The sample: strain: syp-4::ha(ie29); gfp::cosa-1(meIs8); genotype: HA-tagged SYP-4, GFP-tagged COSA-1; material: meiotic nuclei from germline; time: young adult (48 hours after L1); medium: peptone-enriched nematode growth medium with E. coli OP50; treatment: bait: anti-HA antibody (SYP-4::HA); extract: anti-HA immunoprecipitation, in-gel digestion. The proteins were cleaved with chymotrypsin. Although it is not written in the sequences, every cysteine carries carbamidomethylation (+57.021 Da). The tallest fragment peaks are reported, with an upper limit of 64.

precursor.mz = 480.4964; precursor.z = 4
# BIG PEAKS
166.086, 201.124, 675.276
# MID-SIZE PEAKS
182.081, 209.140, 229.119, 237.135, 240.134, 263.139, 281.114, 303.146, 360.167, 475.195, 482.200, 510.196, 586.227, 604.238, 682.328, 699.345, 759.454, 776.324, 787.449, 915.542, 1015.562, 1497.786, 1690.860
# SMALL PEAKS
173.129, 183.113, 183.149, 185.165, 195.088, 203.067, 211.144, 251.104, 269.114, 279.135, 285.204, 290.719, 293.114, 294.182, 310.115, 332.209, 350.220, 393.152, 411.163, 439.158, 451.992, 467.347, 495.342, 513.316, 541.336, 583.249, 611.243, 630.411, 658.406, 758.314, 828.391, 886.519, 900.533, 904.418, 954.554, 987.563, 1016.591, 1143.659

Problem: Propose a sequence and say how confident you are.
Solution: DLKRPIYEKTAEN(deam)GHF
Confidence: almost certain, 99%

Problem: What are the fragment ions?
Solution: 201.124 is a2 | 166.086 is y1 | 675.276 is y6 | 776.324 is y7 | 475.195 is y4 | 604.238 is y5 | 303.146 is y2 | 229.119 is b2 | 586.227 is y5-H2O | 360.167 is y3 | 1015.562 is b8 | 1690.860 is y14 | 195.088 is int(GH) | 495.342 is int(LKRP) | 439.158 is int(EN(deam)GH) | 904.418 is y8 | 293.114 is int(YE) | 310.115 is int(N(deam)GH) | 285.204 is int(KR) | 1143.659 is b9 | 886.519 is b7 | 987.563 is a8 | 211.144 is int(PI) | 183.149 is int(PI-CO) | 513.316 is b4 | 758.314 is y7-H2O

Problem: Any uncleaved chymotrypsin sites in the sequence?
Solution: Missed cleavage count: 2; located after L2 and Y7.

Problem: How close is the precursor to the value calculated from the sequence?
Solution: The theoretical m/z is 480.4969, which gives an error of -1.0 ppm.

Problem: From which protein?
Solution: Probable S-adenosylmethionine synthase 1 (sams-1, O17680), residues 352 to 367.